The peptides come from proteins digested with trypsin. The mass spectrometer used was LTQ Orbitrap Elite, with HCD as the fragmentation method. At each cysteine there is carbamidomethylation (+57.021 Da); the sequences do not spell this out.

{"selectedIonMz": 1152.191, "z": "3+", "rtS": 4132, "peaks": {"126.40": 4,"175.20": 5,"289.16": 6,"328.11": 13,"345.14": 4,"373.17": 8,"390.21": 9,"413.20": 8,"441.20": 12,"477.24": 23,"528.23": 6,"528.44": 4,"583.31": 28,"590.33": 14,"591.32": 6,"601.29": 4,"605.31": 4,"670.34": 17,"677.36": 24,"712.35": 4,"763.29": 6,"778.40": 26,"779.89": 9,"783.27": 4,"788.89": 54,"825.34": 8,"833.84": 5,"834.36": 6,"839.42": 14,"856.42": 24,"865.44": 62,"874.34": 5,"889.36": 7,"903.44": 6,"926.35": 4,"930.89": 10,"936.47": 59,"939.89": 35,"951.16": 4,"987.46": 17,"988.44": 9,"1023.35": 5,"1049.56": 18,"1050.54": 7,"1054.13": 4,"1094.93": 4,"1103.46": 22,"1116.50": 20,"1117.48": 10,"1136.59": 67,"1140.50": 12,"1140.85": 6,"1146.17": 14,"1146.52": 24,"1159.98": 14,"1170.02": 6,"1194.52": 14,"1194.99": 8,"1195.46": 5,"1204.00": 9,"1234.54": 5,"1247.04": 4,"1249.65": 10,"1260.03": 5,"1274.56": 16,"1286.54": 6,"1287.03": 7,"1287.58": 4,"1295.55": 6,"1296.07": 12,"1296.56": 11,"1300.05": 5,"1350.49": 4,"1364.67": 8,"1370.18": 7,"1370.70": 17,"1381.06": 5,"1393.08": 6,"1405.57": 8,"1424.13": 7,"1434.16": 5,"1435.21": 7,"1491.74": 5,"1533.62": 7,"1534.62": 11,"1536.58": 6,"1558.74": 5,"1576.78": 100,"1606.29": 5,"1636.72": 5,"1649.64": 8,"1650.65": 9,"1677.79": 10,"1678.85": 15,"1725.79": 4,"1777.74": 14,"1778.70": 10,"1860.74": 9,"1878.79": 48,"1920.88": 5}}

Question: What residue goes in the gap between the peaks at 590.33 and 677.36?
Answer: Gap 87.03: serine (S), residue mass 87.03.

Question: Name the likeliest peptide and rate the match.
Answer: KEDPISWMEGTMEDQTPDDISLASTSLSTNR (99%)

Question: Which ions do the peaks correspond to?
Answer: 289.16: y2, 328.11: int(PDD), 345.14: int(DQT), 373.17: b3, 390.21: y3, 413.20: int(DPIS), 441.20: int(PDDI), 477.24: y4, 528.23: int(PDDIS), 583.31: b5, 590.33: y5, 670.34: b6, 677.36: y6, 778.40: y7, 779.89: y15-18^2, 788.89: y15^2, 825.34: b14^2, 839.42: y16^2, 856.42: b7, 865.44: y8, 889.36: b15^2, 903.44: y17^2, 930.89: b16-18^2, 936.47: y9, 939.89: b16^2, 987.46: b8, 988.44: b17^2, 1049.56: y10, 1094.93: b19-17^2, 1103.46: b19^2, 1116.50: b9, 1136.59: y11, 1146.17: p-18^3, 1146.52: p-17^3, 1159.98: b20^2, 1170.02: y22^2, 1194.52: b21-18^2, 1194.99: b21-17^2, 1234.54: y23^2, 1249.65: y12, 1260.03: b22^2, 1274.56: b11, 1286.54: b23-18^2, 1295.55: b23^2, 1424.13: b26-18^2, 1558.74: y15-18, 1576.78: y15, 1777.74: b15, 1878.79: b16, 1920.88: y18

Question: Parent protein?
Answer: Elongator complex protein 1 (elp1, O59704), residues 1090 to 1120.

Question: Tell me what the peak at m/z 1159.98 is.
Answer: mz=1159.98; ion=b20^2; description=the first 20 residues (KEDPISWMEGTMEDQTPDDI), charge 2+

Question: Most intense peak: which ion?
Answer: What appears at m/z 1576.78 is y15, namely the last 15 residues (PDDISLASTSLSTNR), charge 1+.

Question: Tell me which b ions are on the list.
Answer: b3, b5, b6, b7, b8, b9, b11, b14, b15, b16, b17, b19, b20, b22 and b23.